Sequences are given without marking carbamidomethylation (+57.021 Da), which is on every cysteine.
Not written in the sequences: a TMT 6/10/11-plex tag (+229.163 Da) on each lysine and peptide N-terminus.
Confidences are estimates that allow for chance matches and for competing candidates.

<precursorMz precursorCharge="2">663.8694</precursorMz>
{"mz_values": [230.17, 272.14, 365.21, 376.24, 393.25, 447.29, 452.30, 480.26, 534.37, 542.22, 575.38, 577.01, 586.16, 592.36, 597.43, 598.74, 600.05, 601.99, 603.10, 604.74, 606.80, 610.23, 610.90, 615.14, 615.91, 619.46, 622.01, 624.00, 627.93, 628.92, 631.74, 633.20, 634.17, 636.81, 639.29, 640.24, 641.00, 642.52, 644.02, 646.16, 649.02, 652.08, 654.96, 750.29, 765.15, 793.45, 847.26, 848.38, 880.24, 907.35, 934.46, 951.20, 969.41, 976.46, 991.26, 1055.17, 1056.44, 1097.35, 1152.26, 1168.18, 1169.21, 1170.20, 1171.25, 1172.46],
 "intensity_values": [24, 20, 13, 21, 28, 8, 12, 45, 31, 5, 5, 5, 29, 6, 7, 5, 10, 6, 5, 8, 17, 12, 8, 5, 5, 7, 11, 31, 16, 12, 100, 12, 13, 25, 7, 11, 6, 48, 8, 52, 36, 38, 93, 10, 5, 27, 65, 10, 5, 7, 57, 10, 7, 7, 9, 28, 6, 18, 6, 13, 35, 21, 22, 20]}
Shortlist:
* YSPSESAK	near certain
Chemical formula: C53[13C]8H97N11[15N]2O19
Theoretical neutral mass: 1325.7233 Da
Precursor mass error: +0.7 ppm
Intensity explained: 27%
Cleavages seen: 6 of 7
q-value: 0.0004
Protein match: Nipped-B-like protein (NIPBL, Q6KC79)
Residues: 2567-2574
Species: Homo sapiens
Matched peaks: 376.24 y1, 447.29 y2, 534.37 y3, 750.29 y5, 934.46 y7, 393.25 b1, 480.26 b2, 793.45 b5, 365.21 a1, 452.30 a2, 654.96 parent-H2O++

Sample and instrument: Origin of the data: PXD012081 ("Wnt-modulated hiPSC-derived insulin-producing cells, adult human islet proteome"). Organism: Homo sapiens. The sample: run type: fraction series; material: hiPSC-derived pancreatic endocrine cells and adult pancreatic islets (mixed in TMT pool); extract: basic pH reversed-phase peptide fraction. The proteins were cleaved with trypsin. Fragmentation was carried out by CID, with Orbitrap Fusion as the instrument. Low-resolution MS/MS; allow 0.5 m/z on fragment masses.